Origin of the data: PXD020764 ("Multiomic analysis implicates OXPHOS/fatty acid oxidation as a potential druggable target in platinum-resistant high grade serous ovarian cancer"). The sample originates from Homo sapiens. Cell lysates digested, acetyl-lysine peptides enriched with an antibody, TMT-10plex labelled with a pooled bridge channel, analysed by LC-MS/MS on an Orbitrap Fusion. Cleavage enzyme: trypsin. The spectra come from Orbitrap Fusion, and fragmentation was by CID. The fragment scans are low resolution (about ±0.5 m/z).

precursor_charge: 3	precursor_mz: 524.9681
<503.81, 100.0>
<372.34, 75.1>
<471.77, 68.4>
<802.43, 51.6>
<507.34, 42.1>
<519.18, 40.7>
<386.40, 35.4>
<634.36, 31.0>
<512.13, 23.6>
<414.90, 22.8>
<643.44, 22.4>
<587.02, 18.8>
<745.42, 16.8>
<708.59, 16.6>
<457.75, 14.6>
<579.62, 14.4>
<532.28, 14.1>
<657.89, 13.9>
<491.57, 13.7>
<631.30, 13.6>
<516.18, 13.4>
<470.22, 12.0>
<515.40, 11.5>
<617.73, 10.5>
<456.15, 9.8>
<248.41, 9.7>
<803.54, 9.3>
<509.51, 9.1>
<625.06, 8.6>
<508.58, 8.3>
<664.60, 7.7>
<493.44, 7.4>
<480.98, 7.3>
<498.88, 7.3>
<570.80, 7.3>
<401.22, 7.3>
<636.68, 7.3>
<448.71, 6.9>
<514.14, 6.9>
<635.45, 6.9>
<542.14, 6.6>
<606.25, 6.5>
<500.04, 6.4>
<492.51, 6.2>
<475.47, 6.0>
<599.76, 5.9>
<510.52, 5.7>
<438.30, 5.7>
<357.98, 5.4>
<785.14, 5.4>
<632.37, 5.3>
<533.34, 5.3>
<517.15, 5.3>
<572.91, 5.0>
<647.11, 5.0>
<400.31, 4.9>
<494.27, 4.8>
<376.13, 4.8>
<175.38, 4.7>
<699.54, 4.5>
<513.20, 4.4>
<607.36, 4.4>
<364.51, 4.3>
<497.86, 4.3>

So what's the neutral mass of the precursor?
1571.882 Da, found by subtracting 1.00728 from the m/z and multiplying the difference by 3.

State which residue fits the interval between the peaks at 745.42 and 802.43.
The gap comes to 57.01. The residue that fits is glycine (G), residue mass 57.02.

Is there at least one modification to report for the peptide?
Modified: yes (a TMT 6/10/11-plex tag on the N-terminus and acetylation on K2).

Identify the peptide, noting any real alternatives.
[TMT6plex]-AK[Acetyl]YHGNVMLLR (near certain, 99%)

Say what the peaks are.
[(401.22, "y3+"), (532.28, "y4+"), (631.30, "y5+"), (745.42, "y6+"), (802.43, "y7+"), (470.22, "y8++"), (634.36, "b3+"), (386.40, "b4++"), (414.90, "b5++"), (471.77, "b6++"), (587.02, "b8++"), (643.44, "b9++"), (519.18, "precursor-H2O+++"), (533.34, "y4+ M+1"), (632.37, "y5+ M+1"), (635.45, "b3+ M+1"), (803.54, "y7+ M+1")]